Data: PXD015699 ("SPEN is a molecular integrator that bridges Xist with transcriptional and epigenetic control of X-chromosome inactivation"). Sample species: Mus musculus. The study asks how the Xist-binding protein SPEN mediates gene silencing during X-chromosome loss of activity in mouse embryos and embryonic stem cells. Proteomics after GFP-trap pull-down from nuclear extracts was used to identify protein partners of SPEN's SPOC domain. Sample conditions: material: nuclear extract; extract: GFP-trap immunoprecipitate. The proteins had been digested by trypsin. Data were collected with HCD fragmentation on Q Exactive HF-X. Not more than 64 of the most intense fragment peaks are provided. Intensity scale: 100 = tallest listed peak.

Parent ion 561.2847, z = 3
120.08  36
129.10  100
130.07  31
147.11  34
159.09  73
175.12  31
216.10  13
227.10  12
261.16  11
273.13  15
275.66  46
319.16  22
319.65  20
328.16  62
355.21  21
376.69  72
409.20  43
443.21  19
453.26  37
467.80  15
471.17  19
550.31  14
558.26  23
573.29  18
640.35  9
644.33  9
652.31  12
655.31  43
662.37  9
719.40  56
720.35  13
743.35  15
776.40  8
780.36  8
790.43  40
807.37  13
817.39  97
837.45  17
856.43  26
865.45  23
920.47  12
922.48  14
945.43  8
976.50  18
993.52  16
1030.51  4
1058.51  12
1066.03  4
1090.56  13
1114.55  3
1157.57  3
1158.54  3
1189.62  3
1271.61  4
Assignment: QSRGEPPLPEEDLSK (confident)
Modified residues: none
Elemental formula: C71H116N20O27
Backbone bonds with an ion: 6 of 14
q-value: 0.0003
Protein's organism: Mus musculus
Precursor neutral mass: 1680.832 Da
Residues the ladder does not order: Q1-S2, R3-E5, P9-S14
Peaks accounted for:
129.10 → y1-H2O
147.11 → y1
216.10 → b2
319.16 → b6-H2O++
319.65 → b6-NH3++
328.16 → b6++
376.69 → b7++
409.20 → y7++
471.17 → internal PEED
558.26 → b5
573.29 → y5-H2O
655.31 → b6
817.39 → y7
837.45 → a8
865.45 → b8